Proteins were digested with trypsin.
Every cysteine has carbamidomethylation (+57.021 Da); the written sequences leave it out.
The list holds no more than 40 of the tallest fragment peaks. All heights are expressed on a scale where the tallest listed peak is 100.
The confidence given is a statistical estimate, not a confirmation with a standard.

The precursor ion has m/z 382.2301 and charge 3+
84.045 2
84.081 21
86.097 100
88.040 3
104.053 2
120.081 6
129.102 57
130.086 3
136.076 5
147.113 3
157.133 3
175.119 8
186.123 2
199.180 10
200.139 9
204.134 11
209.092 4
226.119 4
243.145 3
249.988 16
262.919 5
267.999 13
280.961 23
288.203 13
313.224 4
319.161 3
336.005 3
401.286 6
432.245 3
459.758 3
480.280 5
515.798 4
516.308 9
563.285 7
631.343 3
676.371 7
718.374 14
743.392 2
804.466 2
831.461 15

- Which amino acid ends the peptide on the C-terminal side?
  Lysine, K.

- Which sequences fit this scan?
  LINKIMLDGK
Estimated confidence: 99%
Could also be: none found

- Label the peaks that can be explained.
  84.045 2 ?
84.081 21 K-NH3 immonium
86.097 100 L/I immonium
88.040 3 D immonium
104.053 2 M immonium
120.081 6 ?
129.102 57 y1-H2O
130.086 3 y1-NH3
136.076 5 ?
147.113 3 y1
157.133 3 ?
175.119 8 ?
186.123 2 y2-H2O
199.180 10 a2
200.139 9 ?
204.134 11 y2
209.092 4 ?
226.119 4 ?
243.145 3 internal NK
249.988 16 ?
262.919 5 ?
267.999 13 ?
280.961 23 ?
288.203 13 ?
313.224 4 a3
319.161 3 y3
336.005 3 ?
401.286 6 ?
432.245 3 y4
459.758 3 y8^2+
480.280 5 ?
515.798 4 ?
516.308 9 ?
563.285 7 y5
631.343 3 ?
676.371 7 y6
718.374 14 ?
743.392 2 ?
804.466 2 y7
831.461 15 ?
Likely also present: LAKISDDIIR, 3+, precursor 381.90. Ions: y1 (175.119), y2 (288.203), y3 (401.286), y5 (631.343), y6 (718.374), b7 (743.392), y7 (831.461)